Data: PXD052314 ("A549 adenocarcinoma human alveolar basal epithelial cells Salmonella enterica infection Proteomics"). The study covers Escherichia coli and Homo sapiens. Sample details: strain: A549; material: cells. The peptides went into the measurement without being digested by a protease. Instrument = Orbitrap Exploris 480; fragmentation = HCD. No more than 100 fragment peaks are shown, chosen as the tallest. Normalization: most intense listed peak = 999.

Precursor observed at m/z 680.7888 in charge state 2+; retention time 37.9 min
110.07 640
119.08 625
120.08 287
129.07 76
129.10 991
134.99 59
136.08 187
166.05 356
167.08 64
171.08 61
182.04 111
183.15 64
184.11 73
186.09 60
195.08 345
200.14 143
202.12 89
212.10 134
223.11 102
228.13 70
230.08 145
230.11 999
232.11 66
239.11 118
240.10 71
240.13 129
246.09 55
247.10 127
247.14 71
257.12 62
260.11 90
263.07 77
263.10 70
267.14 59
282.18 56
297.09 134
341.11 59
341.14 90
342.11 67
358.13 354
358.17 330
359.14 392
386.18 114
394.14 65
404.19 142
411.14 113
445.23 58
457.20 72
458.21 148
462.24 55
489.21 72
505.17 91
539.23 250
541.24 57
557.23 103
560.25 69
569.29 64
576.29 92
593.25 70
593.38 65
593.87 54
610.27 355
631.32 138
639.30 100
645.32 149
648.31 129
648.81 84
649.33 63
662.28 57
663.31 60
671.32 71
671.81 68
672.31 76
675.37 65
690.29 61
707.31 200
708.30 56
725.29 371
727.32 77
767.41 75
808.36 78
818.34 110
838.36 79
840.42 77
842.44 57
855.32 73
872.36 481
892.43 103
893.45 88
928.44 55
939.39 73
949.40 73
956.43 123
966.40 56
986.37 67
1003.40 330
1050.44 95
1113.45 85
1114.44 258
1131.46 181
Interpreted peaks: 166.05 = y1 +M(+15.99), 297.09 = y2 +M, 411.14 = y3 +N, 539.23 = y4 +K, 610.27 = y5 +A, 725.29 = y6 +D, 872.36 = y7 +F, 1003.40 = y8 +M, 1131.46 = y9 +Q, 230.11 = b2 +TQ, 358.17 = b3 +Q, 489.21 = b4 +M, 808.36 = y7-CH4SO, 986.37 = y8-NH3, 1113.45 = y9-H2O, 1114.44 = y9-NH3, 557.23 = y9-H2O++, 212.10 = b2-H2O, 341.14 = b3-NH3, 202.12 = a2, 394.14 = int MFD, 462.24 = int FDAK, 120.08 = immonium F
Likeliest peptide: TQQMFDAKNMM(+15.99) [98%]
Modified residues: oxidation on M11 | Monoisotopic mass: 1359.5621 Da | Share of listed intensity explained: 36% | Observed mass: 1359.563 Da